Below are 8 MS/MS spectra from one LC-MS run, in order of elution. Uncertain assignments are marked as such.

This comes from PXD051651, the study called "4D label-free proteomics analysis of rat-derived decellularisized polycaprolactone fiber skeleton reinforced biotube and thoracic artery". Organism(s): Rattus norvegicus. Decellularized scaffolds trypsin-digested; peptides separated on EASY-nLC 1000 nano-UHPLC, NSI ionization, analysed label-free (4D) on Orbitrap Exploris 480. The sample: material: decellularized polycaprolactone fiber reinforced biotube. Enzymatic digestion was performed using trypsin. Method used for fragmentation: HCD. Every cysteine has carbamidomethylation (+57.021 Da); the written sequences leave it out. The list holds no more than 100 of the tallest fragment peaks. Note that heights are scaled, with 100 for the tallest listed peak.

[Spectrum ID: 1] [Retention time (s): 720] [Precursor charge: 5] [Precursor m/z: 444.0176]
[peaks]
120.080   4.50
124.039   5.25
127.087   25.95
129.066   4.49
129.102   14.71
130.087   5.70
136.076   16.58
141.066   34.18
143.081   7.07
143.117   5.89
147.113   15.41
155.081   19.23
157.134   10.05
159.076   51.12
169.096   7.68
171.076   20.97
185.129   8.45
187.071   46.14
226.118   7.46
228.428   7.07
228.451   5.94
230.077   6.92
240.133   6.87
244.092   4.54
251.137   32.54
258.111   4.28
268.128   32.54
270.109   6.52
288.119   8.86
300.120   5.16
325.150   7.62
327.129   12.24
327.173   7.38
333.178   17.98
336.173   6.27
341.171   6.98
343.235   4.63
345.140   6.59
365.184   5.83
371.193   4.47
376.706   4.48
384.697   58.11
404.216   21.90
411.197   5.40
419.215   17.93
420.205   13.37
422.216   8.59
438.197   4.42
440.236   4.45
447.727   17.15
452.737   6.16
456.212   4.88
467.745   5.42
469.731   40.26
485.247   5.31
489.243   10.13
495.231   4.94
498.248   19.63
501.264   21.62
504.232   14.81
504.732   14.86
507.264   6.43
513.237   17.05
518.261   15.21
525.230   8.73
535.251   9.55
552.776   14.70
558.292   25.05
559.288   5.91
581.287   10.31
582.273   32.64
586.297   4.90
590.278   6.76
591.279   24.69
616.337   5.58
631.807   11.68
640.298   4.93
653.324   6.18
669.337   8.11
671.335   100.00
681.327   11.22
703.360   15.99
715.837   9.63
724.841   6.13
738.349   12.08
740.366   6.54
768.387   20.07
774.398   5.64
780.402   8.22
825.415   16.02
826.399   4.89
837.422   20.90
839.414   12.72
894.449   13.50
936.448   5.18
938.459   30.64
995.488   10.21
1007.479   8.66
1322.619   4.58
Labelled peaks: [(147.113, "y1"), (333.178, "y3"), (404.216, "y4"), (501.264, "y5"), (251.137, "y5++"), (558.292, "y6"), (671.335, "y7"), (336.173, "y7++"), (768.387, "y8"), (384.697, "y8++"), (825.415, "y9"), (938.459, "y10"), (469.731, "y10++"), (518.261, "y11++"), (936.448, "y20++"), (187.071, "b2"), (288.119, "b3"), (345.140, "b4"), (513.237, "b6"), (839.414, "b9"), (420.205, "b9++"), (591.279, "b13++"), (724.841, "b16++"), (129.102, "y1-H2O"), (130.087, "y1-NH3"), (653.324, "y7-H2O"), (327.173, "y7-H2O++"), (270.109, "b3-H2O"), (327.129, "b4-H2O"), (411.197, "b9-H2O++"), (504.232, "b11-H2O++"), (504.732, "b11-NH3++"), (582.273, "b13-H2O++"), (715.837, "b16-H2O++"), (159.076, "a2"), (127.087, "int. GP-CO"), (129.066, "int. AG"), (143.081, "int. P[+15.9949]G-CO"), (155.081, "int. GP"), (169.096, "int. PA"), (171.076, "int. P[+15.9949]G"), (226.118, "int. GPA"), (258.111, "int. AGE"), (268.128, "int. GPP[+15.9949]"), (300.120, "int. P[+15.9949]GE"), (325.150, "int. GPP[+15.9949]G"), (365.184, "int. PP[+15.9949]GP"), (438.197, "int. P[+15.9949]GPP[+15.9949]G"), (456.212, "int. P[+15.9949]GEVG"), (525.230, "int. P[+15.9949]GPAGE"), (535.251, "int. PP[+15.9949]GPP[+15.9949]G")]
Putative peptide: GETGPAGRP[+15.9949]GEVGPP[+15.9949]GPP[+15.9949]GPAGEK
Conf.: 40%
Other contenders: GETGP[+15.9949]AGRPGEVGPP[+15.9949]GPP[+15.9949]GPAGEK (confidence 20%); other (confidence 40%)
The doubt is over which residue is modified.

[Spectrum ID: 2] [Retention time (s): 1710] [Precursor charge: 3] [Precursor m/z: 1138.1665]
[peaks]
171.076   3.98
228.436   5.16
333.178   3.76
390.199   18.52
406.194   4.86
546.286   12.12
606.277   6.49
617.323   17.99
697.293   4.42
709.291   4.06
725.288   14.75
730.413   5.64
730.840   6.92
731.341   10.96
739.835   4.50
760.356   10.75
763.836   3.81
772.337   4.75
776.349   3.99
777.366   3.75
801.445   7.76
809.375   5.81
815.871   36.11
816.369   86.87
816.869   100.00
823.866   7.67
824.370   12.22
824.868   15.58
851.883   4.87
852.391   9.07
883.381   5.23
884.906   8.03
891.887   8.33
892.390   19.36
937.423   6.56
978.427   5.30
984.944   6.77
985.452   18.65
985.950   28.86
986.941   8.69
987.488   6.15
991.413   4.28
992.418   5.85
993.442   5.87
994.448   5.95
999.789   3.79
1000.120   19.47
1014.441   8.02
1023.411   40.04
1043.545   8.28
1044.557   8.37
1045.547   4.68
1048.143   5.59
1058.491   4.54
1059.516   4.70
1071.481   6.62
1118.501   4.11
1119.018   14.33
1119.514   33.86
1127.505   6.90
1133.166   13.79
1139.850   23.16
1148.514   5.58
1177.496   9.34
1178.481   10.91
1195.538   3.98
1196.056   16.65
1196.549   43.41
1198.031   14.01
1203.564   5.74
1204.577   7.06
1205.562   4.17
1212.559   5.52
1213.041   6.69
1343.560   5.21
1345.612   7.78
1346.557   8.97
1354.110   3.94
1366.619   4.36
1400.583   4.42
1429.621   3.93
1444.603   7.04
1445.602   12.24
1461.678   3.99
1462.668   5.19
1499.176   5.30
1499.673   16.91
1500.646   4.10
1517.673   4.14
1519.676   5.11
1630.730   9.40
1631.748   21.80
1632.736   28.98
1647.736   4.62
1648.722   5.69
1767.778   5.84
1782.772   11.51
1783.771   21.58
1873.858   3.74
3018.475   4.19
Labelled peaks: [(333.178, "y3"), (390.199, "y4"), (546.286, "y6"), (617.323, "y7"), (730.413, "y8"), (801.445, "y9"), (1043.545, "y13"), (1203.564, "y14"), (730.840, "y16++"), (1517.673, "y17"), (1630.730, "y18"), (815.871, "y18++"), (984.944, "y22++"), (1118.501, "y25++"), (1195.538, "y27++"), (725.288, "b8"), (1023.411, "b11"), (1177.496, "b13"), (1444.603, "b16"), (1782.772, "b20"), (891.887, "b20++"), (1345.612, "y15-H2O"), (1346.557, "y15-NH3"), (1499.673, "y17-H2O"), (1500.646, "y17-NH3"), (883.381, "b20-NH3++"), (697.293, "a8"), (731.341, "y16++ iso1"), (1044.557, "y13 iso1"), (1204.577, "y14 iso1"), (1445.602, "b16 iso1"), (1783.771, "b20 iso1")]
Putative peptide: GSEGSP[+15.9949]GHP[+15.9949]GQPGPP[+15.9949]GPP[+15.9949]GAP[+15.9949]GPCCGGGAAIAGVGGEK
Conf.: 35%
Other contenders: other (confidence 65%)

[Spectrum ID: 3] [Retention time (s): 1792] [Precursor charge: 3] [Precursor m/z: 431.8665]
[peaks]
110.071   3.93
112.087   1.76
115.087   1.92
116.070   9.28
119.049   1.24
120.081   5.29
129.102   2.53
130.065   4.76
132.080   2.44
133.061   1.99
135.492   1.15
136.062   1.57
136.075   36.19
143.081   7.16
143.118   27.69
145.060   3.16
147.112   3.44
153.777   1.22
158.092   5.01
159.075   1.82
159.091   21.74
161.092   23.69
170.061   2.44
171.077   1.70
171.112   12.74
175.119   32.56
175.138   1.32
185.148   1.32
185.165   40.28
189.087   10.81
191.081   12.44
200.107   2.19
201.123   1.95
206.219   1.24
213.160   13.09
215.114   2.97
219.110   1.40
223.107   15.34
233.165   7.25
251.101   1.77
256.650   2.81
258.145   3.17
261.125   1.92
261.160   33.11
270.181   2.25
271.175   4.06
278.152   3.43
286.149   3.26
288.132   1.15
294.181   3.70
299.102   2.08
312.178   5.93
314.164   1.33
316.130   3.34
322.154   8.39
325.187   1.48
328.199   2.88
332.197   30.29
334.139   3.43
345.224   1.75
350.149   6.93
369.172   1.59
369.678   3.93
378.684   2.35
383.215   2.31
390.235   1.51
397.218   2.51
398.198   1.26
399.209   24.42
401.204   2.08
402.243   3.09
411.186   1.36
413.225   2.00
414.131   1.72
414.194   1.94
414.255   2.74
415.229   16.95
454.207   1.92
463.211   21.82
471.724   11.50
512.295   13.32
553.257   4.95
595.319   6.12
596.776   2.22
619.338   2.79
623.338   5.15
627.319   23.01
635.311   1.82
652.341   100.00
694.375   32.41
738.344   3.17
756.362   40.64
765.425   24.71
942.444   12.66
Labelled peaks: [(175.119, "y1"), (312.178, "y2"), (399.209, "y3"), (200.107, "y3++"), (512.295, "y4"), (256.650, "y4++"), (627.319, "y5"), (314.164, "y5++"), (756.362, "y6"), (378.684, "y6++"), (942.444, "y7"), (471.724, "y7++"), (553.257, "y8++"), (369.172, "y8+++"), (596.776, "y9++"), (189.087, "b2"), (158.092, "y1-NH3"), (369.678, "y6-H2O++"), (463.211, "y7-NH3++"), (171.077, "b2-H2O"), (334.139, "b3-H2O"), (161.092, "a2"), (110.071, "H immonium"), (112.087, "R-NH3 immonium"), (136.075, "Y immonium"), (159.091, "W immonium")]
Putative peptide: TSYWEDISHR
Conf.: 99%
Mass error: -0.7 ppm
Bond coverage: 9 of 9
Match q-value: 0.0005

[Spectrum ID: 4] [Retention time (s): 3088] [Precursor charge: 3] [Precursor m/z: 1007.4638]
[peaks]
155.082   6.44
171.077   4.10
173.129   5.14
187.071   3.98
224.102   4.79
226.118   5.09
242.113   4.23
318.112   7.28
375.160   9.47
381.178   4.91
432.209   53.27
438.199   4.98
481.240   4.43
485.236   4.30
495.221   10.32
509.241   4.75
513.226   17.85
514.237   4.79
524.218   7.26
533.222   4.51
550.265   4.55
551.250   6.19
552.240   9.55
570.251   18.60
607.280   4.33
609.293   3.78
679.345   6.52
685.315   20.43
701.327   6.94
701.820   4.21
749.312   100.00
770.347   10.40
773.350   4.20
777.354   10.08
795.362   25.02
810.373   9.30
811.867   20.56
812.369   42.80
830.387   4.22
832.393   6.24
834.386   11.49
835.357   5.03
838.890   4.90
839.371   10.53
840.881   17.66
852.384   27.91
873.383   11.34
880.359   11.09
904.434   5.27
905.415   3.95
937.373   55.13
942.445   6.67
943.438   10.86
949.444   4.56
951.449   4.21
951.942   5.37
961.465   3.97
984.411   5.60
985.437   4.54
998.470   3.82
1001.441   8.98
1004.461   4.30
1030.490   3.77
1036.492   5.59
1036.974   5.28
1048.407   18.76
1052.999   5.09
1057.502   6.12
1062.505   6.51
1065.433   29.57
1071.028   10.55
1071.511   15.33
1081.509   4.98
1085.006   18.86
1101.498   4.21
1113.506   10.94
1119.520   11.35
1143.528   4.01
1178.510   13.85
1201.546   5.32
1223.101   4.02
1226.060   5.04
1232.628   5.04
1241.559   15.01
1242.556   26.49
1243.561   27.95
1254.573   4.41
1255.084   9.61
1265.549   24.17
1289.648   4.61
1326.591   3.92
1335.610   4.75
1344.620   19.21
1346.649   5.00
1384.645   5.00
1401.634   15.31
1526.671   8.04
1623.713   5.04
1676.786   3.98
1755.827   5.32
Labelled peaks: [(432.209, "y4"), (749.312, "y7"), (375.160, "y7++"), (880.359, "y8"), (937.373, "y9"), (1065.433, "y10"), (533.222, "y10++"), (1178.510, "y11"), (1265.549, "y12"), (810.373, "y16++"), (1676.786, "y17"), (838.890, "y17++"), (951.449, "y19++"), (1036.492, "y21++"), (1085.006, "y22++"), (1113.506, "y23++"), (1226.060, "y25++"), (1254.573, "y26++"), (187.071, "b2"), (513.226, "b6"), (570.251, "b7"), (795.362, "b9"), (852.384, "b10"), (949.444, "b11"), (1062.505, "b12"), (1119.520, "b13"), (1344.620, "b15"), (1401.634, "b16"), (1755.827, "b20"), (685.315, "y7-CH4SO"), (1048.407, "y10-NH3"), (524.218, "y10-H2O++"), (1201.546, "y12-CH4SO"), (830.387, "y17-NH3++"), (942.445, "y19-H2O++"), (1052.999, "y22-CH4SO++"), (1081.509, "y23-CH4SO++"), (495.221, "b6-H2O"), (552.240, "b7-H2O"), (777.354, "b9-H2O"), (834.386, "b10-H2O"), (835.357, "b10-NH3"), (1101.498, "b13-H2O"), (1326.591, "b15-H2O"), (485.236, "a6"), (1001.441, "prec-H2O+++"), (155.082, "int. GP"), (171.077, "int. P[+15.9949]G"), (224.102, "int. GPS-H2O"), (226.118, "int. PQ"), (242.113, "int. GPS"), (318.112, "int. P[+15.9949]GM[+15.9949]"), (550.265, "int. PQGPP[+15.9949]G"), (1255.084, "y26++ iso1")]
Putative peptide: GETGPAGPQGPP[+15.9949]GPQGPSGLSIQGMP[+15.9949]GM[+15.9949]P[+15.9949]GDK
Conf.: 70%
Other contenders: other (confidence 30%)

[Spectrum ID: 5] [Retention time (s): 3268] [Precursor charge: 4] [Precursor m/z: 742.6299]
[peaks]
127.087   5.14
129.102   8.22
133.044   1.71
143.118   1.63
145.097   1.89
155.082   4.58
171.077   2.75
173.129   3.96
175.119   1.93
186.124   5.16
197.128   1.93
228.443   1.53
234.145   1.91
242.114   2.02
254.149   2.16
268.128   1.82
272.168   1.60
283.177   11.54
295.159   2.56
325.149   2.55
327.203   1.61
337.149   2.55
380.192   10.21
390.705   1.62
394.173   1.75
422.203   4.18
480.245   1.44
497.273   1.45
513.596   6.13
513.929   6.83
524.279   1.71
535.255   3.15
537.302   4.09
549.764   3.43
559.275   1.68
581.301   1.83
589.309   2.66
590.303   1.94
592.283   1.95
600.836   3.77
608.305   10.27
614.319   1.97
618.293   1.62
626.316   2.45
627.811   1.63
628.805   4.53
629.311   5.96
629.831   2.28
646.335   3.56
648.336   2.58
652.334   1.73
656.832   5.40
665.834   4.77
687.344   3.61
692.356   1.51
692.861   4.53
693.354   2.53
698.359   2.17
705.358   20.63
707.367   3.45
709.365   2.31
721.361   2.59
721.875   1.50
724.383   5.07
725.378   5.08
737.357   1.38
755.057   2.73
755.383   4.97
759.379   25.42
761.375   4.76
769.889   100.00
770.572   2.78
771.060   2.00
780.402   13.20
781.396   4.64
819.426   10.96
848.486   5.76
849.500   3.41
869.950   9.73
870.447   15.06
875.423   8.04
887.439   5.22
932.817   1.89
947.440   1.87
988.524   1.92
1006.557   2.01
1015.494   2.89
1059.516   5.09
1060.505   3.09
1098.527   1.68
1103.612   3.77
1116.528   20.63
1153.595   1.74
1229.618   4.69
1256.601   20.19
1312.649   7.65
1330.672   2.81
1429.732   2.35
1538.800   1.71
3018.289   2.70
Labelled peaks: [(175.119, "y1"), (589.309, "y5"), (295.159, "y5++"), (646.335, "y6"), (759.379, "y7"), (380.192, "y7++"), (887.439, "y9"), (1015.494, "y10"), (1256.601, "y13"), (628.805, "y13++"), (692.861, "y14++"), (721.361, "y15++"), (1538.800, "y16"), (769.889, "y16++"), (513.596, "y16+++"), (819.426, "y17++"), (869.950, "y18++"), (698.359, "y22+++"), (755.057, "y24+++"), (155.082, "b2"), (268.128, "b3"), (325.149, "b4"), (422.203, "b5"), (535.255, "b6"), (592.283, "b7"), (705.358, "b8"), (875.423, "b10"), (1059.516, "b12"), (1116.528, "b13"), (1229.618, "b14"), (1330.672, "b15"), (1429.732, "b16"), (629.311, "y6-NH3"), (761.375, "y16-NH3++"), (687.344, "b8-H2O"), (1098.527, "b13-H2O"), (1312.649, "b15-H2O"), (127.087, "a2"), (171.077, "int. P[+15.9949]G"), (186.124, "int. GK"), (197.128, "int. VP"), (242.114, "int. GPS"), (254.149, "int. VPG"), (283.177, "int. PGK"), (513.929, "y16+++ iso1"), (870.447, "y18++ iso1")]
Putative peptide: GPP[+15.9949]GPP[+15.9949]GLP[+15.9949]GPSGITVPGKP[+15.9949]GAQGAP[+15.9949]GPP[+15.9949]GFR
Conf.: 70%
Other contenders: other (confidence 30%)

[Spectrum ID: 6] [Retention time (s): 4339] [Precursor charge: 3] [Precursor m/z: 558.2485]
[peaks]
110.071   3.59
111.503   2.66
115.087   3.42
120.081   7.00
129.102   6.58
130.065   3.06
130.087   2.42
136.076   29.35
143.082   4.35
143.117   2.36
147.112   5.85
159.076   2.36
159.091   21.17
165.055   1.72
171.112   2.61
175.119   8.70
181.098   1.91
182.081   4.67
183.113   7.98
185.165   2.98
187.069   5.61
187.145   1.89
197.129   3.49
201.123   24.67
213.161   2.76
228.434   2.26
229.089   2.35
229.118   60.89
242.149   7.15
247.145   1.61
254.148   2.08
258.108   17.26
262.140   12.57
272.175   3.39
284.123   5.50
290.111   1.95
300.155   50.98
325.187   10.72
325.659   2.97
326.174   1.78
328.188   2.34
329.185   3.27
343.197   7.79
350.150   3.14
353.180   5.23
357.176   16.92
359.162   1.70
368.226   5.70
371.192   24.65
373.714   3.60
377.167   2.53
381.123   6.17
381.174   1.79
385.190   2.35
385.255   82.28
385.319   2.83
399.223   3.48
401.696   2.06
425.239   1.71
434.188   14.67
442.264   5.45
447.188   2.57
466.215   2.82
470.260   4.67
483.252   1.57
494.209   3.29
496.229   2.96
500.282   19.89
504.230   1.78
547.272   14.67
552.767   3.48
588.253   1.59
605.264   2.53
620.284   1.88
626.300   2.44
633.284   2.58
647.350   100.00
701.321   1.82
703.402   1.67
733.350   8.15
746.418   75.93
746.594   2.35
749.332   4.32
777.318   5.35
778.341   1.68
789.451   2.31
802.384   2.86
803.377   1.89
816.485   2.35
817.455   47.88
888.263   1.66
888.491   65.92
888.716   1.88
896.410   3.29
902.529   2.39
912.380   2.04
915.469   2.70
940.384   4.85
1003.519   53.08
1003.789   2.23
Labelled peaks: [(147.112, "y1"), (262.140, "y2"), (377.167, "y3"), (434.188, "y4"), (547.272, "y5"), (733.350, "y6"), (896.410, "y7"), (381.123, "b3"), (494.209, "b4"), (777.318, "b7"), (940.384, "b8"), (129.102, "y1-H2O"), (130.087, "y1-NH3"), (504.230, "y8-H2O++"), (466.215, "a4"), (749.332, "a7"), (136.076, "Y immonium"), (159.091, "W immonium")]
Putative peptide: YCGLPGEYWLGN[+0.9840]DK
Conf.: 90%
Mass error: -0.1 ppm
Bond coverage: 9 of 13
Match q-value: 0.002

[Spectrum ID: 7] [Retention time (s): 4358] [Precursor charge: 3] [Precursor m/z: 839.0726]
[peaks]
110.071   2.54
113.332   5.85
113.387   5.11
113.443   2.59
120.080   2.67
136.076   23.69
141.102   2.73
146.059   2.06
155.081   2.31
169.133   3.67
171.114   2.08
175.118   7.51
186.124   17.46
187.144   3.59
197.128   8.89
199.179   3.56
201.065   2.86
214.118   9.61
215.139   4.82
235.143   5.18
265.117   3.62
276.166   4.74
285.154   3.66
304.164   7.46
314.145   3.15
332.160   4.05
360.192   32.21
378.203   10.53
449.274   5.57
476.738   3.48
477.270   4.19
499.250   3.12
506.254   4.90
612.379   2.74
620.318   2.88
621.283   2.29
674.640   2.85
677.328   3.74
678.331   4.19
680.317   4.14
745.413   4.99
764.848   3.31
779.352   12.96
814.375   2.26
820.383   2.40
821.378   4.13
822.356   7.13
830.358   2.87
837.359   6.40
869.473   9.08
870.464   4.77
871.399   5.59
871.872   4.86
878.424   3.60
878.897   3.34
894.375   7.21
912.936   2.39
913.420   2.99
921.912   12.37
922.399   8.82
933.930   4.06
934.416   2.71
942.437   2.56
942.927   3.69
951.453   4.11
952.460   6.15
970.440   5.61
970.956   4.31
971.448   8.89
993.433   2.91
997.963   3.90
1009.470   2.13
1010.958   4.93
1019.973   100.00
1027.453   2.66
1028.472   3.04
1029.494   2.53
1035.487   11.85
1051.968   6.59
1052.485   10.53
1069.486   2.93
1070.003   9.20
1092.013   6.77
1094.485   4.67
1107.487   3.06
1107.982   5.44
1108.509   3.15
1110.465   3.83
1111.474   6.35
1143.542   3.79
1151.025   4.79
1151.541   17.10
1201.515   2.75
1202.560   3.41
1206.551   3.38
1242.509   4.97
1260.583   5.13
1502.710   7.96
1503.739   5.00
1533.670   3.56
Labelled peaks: nothing assigned
Putative peptide: none found

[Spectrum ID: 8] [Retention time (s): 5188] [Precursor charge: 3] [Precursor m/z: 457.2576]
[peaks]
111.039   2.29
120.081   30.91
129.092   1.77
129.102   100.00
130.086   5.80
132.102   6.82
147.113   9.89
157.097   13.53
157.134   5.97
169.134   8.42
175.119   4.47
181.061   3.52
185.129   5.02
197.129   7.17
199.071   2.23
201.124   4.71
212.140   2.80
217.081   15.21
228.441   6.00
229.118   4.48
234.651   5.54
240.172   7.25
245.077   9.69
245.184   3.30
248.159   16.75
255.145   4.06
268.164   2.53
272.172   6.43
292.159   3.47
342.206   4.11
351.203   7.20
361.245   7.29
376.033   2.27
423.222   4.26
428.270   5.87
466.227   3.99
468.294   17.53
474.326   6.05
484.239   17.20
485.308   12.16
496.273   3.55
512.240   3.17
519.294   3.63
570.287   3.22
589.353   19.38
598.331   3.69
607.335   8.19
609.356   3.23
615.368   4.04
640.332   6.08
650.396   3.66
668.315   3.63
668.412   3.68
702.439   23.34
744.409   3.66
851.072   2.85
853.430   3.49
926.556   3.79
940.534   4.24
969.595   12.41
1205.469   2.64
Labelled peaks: [(147.113, "y1"), (248.159, "y2"), (361.245, "y3"), (474.326, "y4"), (589.353, "y5"), (702.439, "y6"), (969.595, "y9"), (607.335, "y11++"), (157.097, "b2"), (130.086, "y1-NH3"), (598.331, "y11-H2O++"), (129.102, "a2"), (169.134, "int. T[-18.0106]I-CO"), (197.129, "int. T[-18.0106]I"), (201.124, "int. ID-CO"), (217.081, "int. DE-CO"), (229.118, "int. ID"), (245.077, "int. DE"), (268.164, "int. AT[-18.0106]I")]
Putative peptide: GVDEAT[-18.0106]IIDILTK
Conf.: 70%
Other contenders: GVD[-18.0106]EATIIDILTK (confidence 10%); GVDE[-18.0106]ATIIDILTK (confidence 5%); other (confidence 15%)
The doubt is over which residue is modified.